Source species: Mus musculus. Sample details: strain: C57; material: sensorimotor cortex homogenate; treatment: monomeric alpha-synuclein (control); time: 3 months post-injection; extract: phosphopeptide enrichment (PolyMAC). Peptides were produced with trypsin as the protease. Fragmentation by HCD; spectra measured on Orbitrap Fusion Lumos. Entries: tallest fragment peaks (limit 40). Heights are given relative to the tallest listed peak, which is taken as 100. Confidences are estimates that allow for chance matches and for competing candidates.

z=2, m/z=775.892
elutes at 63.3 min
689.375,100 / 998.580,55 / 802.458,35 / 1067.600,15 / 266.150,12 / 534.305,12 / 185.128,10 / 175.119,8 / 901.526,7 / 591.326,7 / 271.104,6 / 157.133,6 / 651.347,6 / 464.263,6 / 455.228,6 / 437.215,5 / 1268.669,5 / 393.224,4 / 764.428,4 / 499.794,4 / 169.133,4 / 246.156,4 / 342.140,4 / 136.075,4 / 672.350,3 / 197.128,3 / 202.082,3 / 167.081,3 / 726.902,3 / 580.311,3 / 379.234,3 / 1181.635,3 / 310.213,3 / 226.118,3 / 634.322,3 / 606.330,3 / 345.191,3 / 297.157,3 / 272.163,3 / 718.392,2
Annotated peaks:
- y1+ +R, 175.119
- y2+ +A, 246.156
- y3+ +F, 393.224
- y4+ +A, 464.263
- y6+ +PQ, 689.375
- y7+ +L, 802.458
- y8+ +V, 901.526
- y9+ +P, 998.580
- y9++, 499.794
- b2+ +LA, 185.128
- b3+ +S, 272.163
- y6-NH3+, 672.350
- y10-H3PO4+, 1067.600
- y10-H3PO4++, 534.305
- y11-H3PO4+, 1181.635
- y11-H3PO4++, 591.326
- y12-H3PO4+, 1268.669
- b5-H3PO4+, 455.228
- b7-H3PO4+, 651.347
- b8-H3PO4+, 764.428
- a2+, 157.133
- p-H3PO4++, 726.902
- int(PV-CO), 169.133
- int(PV), 197.128
- int(SN), 202.082
- int(PQ), 226.118
- int(PQA), 297.157
- int(PVL), 310.213
Potential peptides:
* LASNS(ph)PVLPQAFAR (0.99)
Modifications: phosphorylation on S5
Share of listed intensity explained: 86%
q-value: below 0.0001
Protein: 26S proteasome non-ATPase regulatory subunit 9 (Psmd9, Q9CR00)
Location: 124-137
Protein's organism: Mus musculus